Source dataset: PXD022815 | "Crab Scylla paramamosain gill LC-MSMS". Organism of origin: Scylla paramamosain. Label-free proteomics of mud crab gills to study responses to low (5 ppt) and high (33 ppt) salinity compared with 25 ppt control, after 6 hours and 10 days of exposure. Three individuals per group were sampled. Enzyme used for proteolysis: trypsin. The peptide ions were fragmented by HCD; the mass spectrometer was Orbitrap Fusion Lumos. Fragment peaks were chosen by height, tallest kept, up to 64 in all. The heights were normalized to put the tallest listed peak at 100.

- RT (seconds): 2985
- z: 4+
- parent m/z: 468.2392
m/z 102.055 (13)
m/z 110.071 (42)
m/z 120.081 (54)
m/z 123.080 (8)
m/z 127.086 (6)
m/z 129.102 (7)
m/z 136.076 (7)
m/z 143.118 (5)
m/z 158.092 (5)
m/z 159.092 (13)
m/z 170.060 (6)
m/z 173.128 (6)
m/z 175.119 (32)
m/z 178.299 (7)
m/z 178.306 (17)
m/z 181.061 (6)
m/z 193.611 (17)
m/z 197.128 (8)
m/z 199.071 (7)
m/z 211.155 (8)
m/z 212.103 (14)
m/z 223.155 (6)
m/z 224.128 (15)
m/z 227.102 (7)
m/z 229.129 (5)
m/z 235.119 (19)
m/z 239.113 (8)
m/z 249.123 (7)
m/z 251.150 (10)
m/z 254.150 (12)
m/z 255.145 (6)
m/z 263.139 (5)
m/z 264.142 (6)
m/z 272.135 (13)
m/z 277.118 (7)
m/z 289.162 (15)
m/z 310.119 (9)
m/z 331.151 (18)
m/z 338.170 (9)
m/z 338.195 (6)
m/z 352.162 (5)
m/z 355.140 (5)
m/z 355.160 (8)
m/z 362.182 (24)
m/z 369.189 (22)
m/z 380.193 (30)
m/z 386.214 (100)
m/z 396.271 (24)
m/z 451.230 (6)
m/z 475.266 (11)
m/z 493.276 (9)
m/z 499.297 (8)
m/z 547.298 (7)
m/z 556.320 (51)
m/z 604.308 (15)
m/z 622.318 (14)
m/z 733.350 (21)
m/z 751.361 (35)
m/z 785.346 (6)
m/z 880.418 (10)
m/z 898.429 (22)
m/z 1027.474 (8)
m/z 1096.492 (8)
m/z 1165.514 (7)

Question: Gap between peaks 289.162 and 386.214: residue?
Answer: Observed difference: 97.052. Matching residue: proline (P). Residue mass: 97.053.

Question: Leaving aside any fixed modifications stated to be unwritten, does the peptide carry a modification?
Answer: None.

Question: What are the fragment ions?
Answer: y1 at 175.119; y2 at 289.162; y3 at 386.214; y3(2+) at 193.611; y4 at 499.297; y5 at 556.320; b3 at 380.193; b4 at 493.276; b5 at 622.318; b6 at 751.361; b7 at 898.429; b8 at 1027.474; y1-17 at 158.092; y2-17 at 272.135; y3-17 at 369.189; b3-18 at 362.182; b4-18 at 475.266; b5-18 at 604.308; b6-18 at 733.350; b7-18 at 880.418; b9-18 at 1096.492; a1 at 102.055; int(PN) at 212.103; int(LH-28) at 223.155; int(EF-28) at 249.123; int(LH) at 251.150; int(EF) at 277.118; immonium H at 110.071; immonium F at 120.081

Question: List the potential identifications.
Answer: ELHIEEFESSLGLPNR, 0.99

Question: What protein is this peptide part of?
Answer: Tyrosinase copper-binding domain-containing protein (O3P69_015327, A0AAW0T6A2), residues 575 to 590.

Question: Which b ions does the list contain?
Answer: b3, b4, b5, b6, b7 and b8.